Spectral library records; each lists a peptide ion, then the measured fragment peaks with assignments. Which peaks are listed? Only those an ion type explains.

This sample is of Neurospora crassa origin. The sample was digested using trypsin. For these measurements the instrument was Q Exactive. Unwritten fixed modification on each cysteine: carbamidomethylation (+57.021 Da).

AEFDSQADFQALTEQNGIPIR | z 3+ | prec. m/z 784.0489
101.072 150 imm(Q)
102.056 120 imm(E)
120.081 960 imm(F)
157.134 69 int(AL-CO)
158.093 63 y1-NH3
173.093 283 a2
175.120 374 y1
183.150 120 int(IP-CO)
185.129 65 int(AL)
187.145 50 int(LT-CO)
197.129 107 int(LT-H2O)
201.088 343 b2
203.103 71 int(TE-CO)
211.144 91 int(IP)
215.139 85 int(LT)
216.098 78 int(SQ)
231.098 67 int(TE)
235.108 66 int(FD-CO)
263.102 74 int(FD)
276.134 105 int(FQ)
288.204 69 y2
347.172 34 int(FQA)
368.232 159 y3-NH3
385.257 999 y3
402.163 55 int(DSQA)
462.197 80 int(QADF)
463.186 68 b4
498.339 61 y4
555.362 186 y5
669.407 290 y6
780.433 85 y7-NH3
797.466 193 y7
864.342 104 b8
908.491 35 y8-H2O
926.508 243 y8
1027.552 295 y9
1140.639 118 y10
Estimated confidence: 99%